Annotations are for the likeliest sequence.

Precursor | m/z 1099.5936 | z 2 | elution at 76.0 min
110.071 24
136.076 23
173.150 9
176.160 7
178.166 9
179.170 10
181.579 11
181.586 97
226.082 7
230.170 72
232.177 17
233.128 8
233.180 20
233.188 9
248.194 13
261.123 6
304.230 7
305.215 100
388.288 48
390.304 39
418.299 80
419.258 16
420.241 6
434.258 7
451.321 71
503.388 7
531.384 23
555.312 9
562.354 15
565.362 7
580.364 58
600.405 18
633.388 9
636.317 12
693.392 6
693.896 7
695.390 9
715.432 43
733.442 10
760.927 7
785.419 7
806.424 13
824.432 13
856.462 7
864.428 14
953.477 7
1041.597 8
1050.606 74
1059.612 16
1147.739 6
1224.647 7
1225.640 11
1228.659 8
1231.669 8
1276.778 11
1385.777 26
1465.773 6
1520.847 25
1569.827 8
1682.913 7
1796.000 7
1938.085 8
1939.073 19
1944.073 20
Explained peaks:
  451.32 y1 +K(tmtpro)
  580.36 y2 +E
  695.39 y3 +D
  824.43 y4 +E
  953.48 y5 +E
  1385.78 y6 +K(tmtpro)
  693.39 y6²⁺
  418.30 b1 +(tmtpro)-L
  531.38 b2 +L
  562.35 y2-H2O
  806.42 y4-H2O
  1569.83 y8-H3PO4
  785.42 y8-H3PO4²⁺
  1682.91 y9-H3PO4
  600.41 b3-H3PO4
  715.43 b4-H3PO4
  1147.74 b5-H3PO4
  1276.78 b6-H3PO4
  1520.85 b8-H3PO4
  760.93 b8-H3PO4²⁺
  390.30 a1
  503.39 a2
  1050.61 precursor-H3PO4²⁺
  305.22 whole tag
  693.90 y6²⁺ M+1
Likeliest peptide: (tmtpro)-LLS(ph)DK(tmtpro)EEDEK(tmtpro) (99%)
Precursor mass error: +1.2 ppm | Intensity explained: 53% | Backbone bonds with an ion: 8 of 9 | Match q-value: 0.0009 | From protein: RNA-binding protein, putative (PF3D7_0416000, Q8I1S7) | Protein positions: 50-59 | Organism: Plasmodium falciparum | Measured neutral mass: 2197.173 Da

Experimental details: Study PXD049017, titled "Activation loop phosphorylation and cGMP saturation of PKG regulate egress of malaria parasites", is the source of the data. Sample: Plasmodium falciparum 3D7. The digesting enzyme was trypsin. Setup: Orbitrap Eclipse, HCD.